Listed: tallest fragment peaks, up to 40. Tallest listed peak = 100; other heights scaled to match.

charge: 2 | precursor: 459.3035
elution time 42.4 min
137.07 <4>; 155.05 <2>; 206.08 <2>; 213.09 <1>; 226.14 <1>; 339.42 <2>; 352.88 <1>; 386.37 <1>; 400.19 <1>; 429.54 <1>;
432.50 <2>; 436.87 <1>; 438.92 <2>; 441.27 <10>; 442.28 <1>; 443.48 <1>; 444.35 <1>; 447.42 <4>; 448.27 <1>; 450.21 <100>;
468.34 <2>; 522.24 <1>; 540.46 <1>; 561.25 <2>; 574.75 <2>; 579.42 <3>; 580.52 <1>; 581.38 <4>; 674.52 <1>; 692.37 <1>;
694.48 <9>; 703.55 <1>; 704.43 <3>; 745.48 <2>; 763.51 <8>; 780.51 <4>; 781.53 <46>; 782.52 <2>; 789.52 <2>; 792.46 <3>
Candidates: {"K[+8.0142]SIIELAK[+8.0142]": 0.99}
Mods: a heavy SILAC label on K1 and a heavy SILAC label on K8 | Molecular formula: C29[13C]12H76N6[15N]4O12 | Theoretical neutral mass: 916.5928 Da | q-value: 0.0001 | Protein: Probable branched-chain-amino-acid aminotransferase (ilvE, P63512) | Position in protein: 262-269 | Precursor neutral mass: 916.592 Da
Peak assignments: 339.42: y3; 581.38: y5; 694.48: y6; 781.53: y7; 579.42: b5; 763.51: b7; 137.07: y1-H2O; 745.48: b7-H2O; 450.21: parent-H2O(2+); 580.52: b5 isotope; 782.52: y7 isotope

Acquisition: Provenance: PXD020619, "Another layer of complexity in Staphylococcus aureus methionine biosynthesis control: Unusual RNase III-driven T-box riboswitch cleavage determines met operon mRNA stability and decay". The specimen is from Staphylococcus aureus subsp. aureus str. Newman. Digestion enzyme: trypsin. Note that fragmentation was by CID. Low-resolution MS/MS; allow 0.5 m/z on fragment masses.